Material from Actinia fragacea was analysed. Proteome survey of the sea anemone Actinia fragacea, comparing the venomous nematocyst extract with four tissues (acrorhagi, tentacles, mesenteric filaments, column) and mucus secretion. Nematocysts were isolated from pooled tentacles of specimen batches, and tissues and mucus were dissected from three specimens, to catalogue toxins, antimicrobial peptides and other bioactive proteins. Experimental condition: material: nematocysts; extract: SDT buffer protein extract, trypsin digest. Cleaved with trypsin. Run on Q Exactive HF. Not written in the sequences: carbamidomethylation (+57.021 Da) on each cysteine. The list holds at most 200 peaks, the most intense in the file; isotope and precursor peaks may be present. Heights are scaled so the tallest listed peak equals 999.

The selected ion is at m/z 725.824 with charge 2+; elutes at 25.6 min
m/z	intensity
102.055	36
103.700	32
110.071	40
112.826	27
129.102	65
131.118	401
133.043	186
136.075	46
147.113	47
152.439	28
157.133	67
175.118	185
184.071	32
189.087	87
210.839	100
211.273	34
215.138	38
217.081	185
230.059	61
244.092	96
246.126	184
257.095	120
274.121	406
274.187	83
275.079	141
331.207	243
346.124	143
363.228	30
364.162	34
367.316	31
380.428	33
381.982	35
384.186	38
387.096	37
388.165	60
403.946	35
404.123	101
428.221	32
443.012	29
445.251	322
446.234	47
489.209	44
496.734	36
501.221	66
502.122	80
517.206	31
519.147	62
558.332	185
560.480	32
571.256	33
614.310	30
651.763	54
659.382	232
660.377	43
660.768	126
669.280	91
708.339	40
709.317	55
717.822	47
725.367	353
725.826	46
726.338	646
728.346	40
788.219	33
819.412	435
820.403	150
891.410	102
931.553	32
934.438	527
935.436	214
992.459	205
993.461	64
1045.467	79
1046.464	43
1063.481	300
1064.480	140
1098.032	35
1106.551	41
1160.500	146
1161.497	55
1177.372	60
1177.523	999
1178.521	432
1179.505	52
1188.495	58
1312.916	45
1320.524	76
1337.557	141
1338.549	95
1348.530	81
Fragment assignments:
175.118,y1+
274.187,y2+
331.207,y3+
445.251,y4+
558.332,y5+
659.382,y6+
819.412,y7+
934.438,y8+
1063.481,y9+
1177.523,y10+
1337.557,y11+
669.280,y11++
274.121,b2+
388.165,b3+
517.206,b4+
428.221,y4-NH3+
1045.467,y9-H2O+
1160.500,y10-NH3+
1320.524,y11-NH3+
660.768,y11-NH3++
246.126,a2+
489.209,a4+
725.826,p++
215.138,internal TI
244.092,internal NE
275.079,internal CN
404.123,internal CNE
519.147,internal CNED
102.055,E immonium
133.043,C(cam) immonium
935.436,y8+ isotope
1046.464,y9-H2O+ isotope
1064.480,y9+ isotope
1161.497,y10-NH3+ isotope
1178.521,y10+ isotope
1338.549,y11+ isotope
Putative IDs:
#1 ICNEDCTINGVR, high, 99%
Molecular formula: C56H95N19O22S2 | Explained intensity: 60% | Protein: Cytochrome P450 3A4-like isoform X1 (LOC116290469, A0A6P8HCJ3) | Precursor neutral mass: 1449.633 Da